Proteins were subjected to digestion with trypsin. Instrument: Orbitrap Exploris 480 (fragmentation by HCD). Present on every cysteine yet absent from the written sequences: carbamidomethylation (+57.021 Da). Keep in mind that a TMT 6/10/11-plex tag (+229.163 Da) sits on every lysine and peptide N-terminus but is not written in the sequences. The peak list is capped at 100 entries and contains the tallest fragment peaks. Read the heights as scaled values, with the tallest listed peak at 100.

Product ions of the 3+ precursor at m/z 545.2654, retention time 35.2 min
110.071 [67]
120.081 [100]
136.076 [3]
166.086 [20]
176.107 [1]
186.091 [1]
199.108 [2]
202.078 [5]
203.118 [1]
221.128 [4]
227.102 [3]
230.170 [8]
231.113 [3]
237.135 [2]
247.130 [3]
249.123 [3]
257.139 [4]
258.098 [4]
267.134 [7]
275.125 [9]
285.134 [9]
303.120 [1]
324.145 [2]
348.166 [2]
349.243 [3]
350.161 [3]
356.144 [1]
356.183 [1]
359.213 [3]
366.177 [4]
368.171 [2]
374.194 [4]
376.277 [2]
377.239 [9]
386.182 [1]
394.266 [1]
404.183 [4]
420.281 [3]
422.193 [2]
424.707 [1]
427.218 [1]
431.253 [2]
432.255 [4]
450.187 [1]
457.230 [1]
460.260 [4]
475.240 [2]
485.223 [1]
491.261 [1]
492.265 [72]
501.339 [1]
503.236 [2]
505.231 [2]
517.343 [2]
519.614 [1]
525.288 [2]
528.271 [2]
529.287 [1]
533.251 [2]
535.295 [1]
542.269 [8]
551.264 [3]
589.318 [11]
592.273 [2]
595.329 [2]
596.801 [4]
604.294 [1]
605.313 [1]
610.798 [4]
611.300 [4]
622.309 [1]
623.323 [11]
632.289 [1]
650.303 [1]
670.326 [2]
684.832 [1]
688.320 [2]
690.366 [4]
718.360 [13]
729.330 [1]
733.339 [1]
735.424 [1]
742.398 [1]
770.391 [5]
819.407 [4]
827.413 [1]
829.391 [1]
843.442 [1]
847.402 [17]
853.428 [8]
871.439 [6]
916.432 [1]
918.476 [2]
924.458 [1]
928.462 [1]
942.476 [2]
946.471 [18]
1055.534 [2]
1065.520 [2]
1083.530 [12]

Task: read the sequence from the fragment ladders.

Taking the precursor at m/z 545.2654 with its charge of 3+, we get a neutral mass of 1632.774 Da.

y ions in order from the C-terminus, measured from water plus a proton (19.018):
y1 166.086: +147.068 = F
y2 267.134: +101.048 = T
y4 551.264: +284.130 = possibly F + H
y5 688.320: +137.056 = H
y7 916.432: +228.112 = possibly D + L/I, or E + V, or M + P
Taking the last y ion from MH+ leaves 717.35 = unidentified residues

For the b series, read from the N-terminus and start from a proton (1.007):
b1 377.239: +376.232 = F with the terminal +229.16
b2 492.265: +115.026 = D
b3 589.318: +97.053 = P
b4 718.360: +129.042 = E
b5 847.402: +129.042 = E
b6 946.471: +99.069 = V
b7 1083.530: +137.059 = H

That gives FDPEEVH<284.130>TF; these steps do not settle the rest.

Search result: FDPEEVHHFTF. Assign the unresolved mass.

284.130 = HF (calculated 284.127)
The peptide's calculated mass is 1632.778 Da.

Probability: 99%
Marked peaks: [(120.08, "immonium F"), (492.27, "b_2"), (110.07, "immonium H"), (166.09, "y_1"), (946.47, "b_6"), (847.40, "b_5"), (718.36, "b_4"), (1083.53, "b_7"), (589.32, "b_3"), (285.13, "int(HF)"), (275.13, "int(HH)"), (377.24, "b_1"), (230.17, "cleaved tag"), (542.27, "b_7++"), (267.13, "y_2"), (366.18, "int(EVH)"), (611.30, "b_8++ iso1"), (690.37, "a_4"), (374.19, "int(VHH)"), (610.80, "b_8++"), (257.14, "int(HF-CO)"), (819.41, "a_5"), (249.12, "y_2-H2O"), (551.26, "y_4"), (247.13, "int(HH-CO)"), (349.24, "a_1"), (227.10, "int(PE)"), (199.11, "int(PE-CO)"), (533.25, "y_4-H2O"), (918.48, "a_6"), (688.32, "y_5"), (1055.53, "a_7"), (503.24, "int(EVHH)"), (237.14, "int(VH)"), (592.27, "int(PEEVH)"), (422.19, "int(HHF)"), (1065.52, "b_7-H2O"), (348.17, "int(EVH-H2O)"), (368.17, "int(HFT-H2O)"), (928.46, "b_6-H2O"), (729.33, "int(PEEVHH)"), (386.18, "int(HFT)"), (356.14, "int(PEE)"), (916.43, "y_7"), (829.39, "b_5-H2O")]